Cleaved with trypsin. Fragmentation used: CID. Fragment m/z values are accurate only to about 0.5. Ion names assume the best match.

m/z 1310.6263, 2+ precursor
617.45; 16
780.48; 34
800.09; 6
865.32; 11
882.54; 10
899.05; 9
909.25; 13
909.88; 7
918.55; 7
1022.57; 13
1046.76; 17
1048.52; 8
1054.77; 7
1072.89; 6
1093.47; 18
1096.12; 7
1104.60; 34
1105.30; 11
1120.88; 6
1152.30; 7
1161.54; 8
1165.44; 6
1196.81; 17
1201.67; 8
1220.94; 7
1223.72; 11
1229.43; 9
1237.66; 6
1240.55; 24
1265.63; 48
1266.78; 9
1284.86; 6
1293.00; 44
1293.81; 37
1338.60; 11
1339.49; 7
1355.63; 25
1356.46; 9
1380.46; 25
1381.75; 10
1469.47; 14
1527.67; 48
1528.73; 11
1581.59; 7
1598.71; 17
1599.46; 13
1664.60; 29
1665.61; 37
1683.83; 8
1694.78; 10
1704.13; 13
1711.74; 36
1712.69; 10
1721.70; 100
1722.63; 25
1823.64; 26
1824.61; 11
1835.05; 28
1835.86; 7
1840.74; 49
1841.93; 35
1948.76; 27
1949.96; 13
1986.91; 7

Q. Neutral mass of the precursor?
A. Taking the proton mass 1.00728 off the m/z and then multiplying by 2 gives 2619.238 Da.

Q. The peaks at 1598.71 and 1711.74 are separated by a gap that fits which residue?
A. The difference is 113.03, which corresponds to leucine or isoleucine (L/I), residue mass 113.08.

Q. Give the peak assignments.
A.
y6 617.45
y7 780.48
b14²⁺ 800.09
b8-NH3 882.54
y8 909.25
y9 1022.57
b10 1093.47
y19²⁺ 1104.60
y20²⁺ 1161.54
y21²⁺ 1196.81
b22²⁺ 1237.66
b11 1240.55
y11 1265.63
y11 iso1 1266.78
b12-NH3 1338.60
b12-NH3 iso1 1339.49
b12 1355.63
b12 iso1 1356.46
y12 1380.46
b13 1469.47
y13 1527.67
y13 iso1 1528.73
b14-NH3 1581.59
b14 1598.71
y14 1664.60
y14 iso1 1665.61
a15 1683.83
b15-NH3 1694.78
b15 1711.74
b15 iso1 1712.69
y15 1721.70
y15 iso1 1722.63
b16-NH3 1823.64
b16-NH3 iso1 1824.61
y16 1835.05
y16 iso1 1835.86
b16 1840.74
b16 iso1 1841.93
y17 1948.76
b17-NH3 1986.91

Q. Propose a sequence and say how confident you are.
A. {"NNAIVC(+57.02)NIGHFDNEIEYGTLQAK": "99%"}

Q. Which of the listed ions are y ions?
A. y6, y7, y8, y9, y11, y12, y13, y14, y15, y16, y17, y19, y20 and y21.

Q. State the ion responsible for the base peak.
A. That peak, m/z 1721.70, is y15: the last 15 residues (GHFDNEIEYGTLQAK), charge 1+.